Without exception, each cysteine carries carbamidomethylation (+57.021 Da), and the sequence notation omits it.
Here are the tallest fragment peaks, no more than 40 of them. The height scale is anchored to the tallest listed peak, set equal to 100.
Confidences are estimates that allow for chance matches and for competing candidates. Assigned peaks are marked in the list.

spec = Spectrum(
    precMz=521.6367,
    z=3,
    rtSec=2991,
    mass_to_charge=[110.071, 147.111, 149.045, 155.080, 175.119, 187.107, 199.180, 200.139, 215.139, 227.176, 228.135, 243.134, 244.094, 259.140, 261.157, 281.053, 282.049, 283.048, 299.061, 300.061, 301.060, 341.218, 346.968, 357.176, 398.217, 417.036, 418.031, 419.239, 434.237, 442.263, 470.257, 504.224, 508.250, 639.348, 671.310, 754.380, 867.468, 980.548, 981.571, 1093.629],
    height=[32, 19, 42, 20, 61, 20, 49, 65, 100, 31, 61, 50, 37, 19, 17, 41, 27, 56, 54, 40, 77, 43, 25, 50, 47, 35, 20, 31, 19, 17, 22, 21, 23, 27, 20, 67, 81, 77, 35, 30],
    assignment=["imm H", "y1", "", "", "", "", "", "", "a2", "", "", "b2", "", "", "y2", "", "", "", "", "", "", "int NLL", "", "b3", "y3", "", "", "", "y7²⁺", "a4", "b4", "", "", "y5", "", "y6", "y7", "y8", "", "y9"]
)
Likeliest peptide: LENLLLLDLQHNK
Match confidence: 0.99
Modified residues: none | Chemical formula: C70H119N19O21 | Calculated mass: 1561.8828 Da | Error: +3.5 ppm | Bonds covered: 10 of 12 | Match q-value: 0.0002 | Protein: Prolargin (PRELP, Q9GKN8) | Location: 193-205 | Organism: Bos taurus | Neutral mass: 1561.888 Da

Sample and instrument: Species: Bos taurus. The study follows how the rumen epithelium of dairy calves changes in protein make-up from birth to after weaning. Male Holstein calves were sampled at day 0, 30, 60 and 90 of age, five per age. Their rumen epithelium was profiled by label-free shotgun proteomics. The sample: strain: Holstein; material: rumen epithelium. Enzymatic digestion was performed using trypsin. Fragmentation by HCD; spectra measured on Q Exactive HF.